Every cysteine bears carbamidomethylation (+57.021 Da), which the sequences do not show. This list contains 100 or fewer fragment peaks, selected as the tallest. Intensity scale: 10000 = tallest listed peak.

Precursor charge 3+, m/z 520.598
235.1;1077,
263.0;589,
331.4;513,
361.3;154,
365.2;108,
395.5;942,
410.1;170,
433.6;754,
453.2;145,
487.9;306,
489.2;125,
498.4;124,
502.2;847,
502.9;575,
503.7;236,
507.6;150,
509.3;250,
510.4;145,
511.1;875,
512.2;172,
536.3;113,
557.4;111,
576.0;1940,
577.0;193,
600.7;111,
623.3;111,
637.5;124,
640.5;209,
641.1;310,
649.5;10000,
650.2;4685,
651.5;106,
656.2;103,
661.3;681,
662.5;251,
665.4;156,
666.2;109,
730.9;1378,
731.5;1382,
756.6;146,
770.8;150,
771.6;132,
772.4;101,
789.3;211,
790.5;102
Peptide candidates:
- VYFFVDKHYWR: 0.99
Theoretical neutral mass: 1558.7721 Da
Bond coverage: 6 of 10
Measured neutral mass: 1558.772 Da
Residues whose order the peaks leave open: V5-D6, H8-R11
Peak labels:
649.5 y9++
576.0 y8++
730.9 y10++
235.1 a2
395.5 y5++
502.2 y7++
661.3 y4
263.0 b2
331.4 y4++
789.3 y5
640.5 y9-H2O++

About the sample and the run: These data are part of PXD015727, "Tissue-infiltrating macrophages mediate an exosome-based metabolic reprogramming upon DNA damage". Biological source: Mus musculus. The proteins underwent trypsin digestion. Data were collected on LTQ Orbitrap. MS2 resolution: low (0.5 m/z tolerance).